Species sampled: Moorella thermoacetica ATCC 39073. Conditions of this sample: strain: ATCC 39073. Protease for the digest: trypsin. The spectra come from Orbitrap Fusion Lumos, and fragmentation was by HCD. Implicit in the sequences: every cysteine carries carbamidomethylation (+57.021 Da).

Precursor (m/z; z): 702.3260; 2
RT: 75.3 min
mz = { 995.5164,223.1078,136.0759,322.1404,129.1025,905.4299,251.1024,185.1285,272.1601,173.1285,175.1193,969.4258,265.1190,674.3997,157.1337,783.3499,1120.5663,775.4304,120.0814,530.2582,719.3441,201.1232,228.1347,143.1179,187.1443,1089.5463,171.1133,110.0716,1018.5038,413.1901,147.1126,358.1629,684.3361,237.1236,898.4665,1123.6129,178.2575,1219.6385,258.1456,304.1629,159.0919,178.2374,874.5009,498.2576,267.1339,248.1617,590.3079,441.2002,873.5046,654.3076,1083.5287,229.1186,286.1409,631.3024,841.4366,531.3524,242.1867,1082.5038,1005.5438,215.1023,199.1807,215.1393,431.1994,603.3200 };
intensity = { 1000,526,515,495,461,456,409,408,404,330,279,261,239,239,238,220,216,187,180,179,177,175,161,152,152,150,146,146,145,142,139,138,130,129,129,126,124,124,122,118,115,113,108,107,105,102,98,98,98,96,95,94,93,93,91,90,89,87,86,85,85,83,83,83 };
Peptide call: SYALWEQM[+15.9949]GFR
Posterior probability: 99%
Competing matches: none in contention
Modifications: oxidation on M8
Formula: C64H90N16O18S
Calculated mass: 1402.6340 Da
Mass error: +2.5 ppm
Bond coverage: 6 of 10
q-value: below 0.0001
Source protein: Uncharacterized protein (Moth_2244, Q2RGA8)
Residues: 18-28
Taxon: Moorella thermoacetica
Stretches of unproven order: S1-Y2, Q7-F10
Matched peaks:
F immonium: 120.08
Y immonium: 136.08
W immonium: 159.09
y1: 175.12
a2: 223.11
b2: 251.10
b3: 322.14
y5-CH4SO: 590.31
y5: 654.31
y6-CH4SO: 719.34
y6: 783.35
y7-CH4SO: 905.43
y7: 969.43
y8: 1082.50
y9-CH4SO: 1089.55
Looks chimeric with: IGVQEDILLKPGPLTPEER (3+, m/z 702.06): b2 171.11, y2 304.16, y4 530.26, y5 631.30, y8 898.47, y9 995.52, y10 1123.61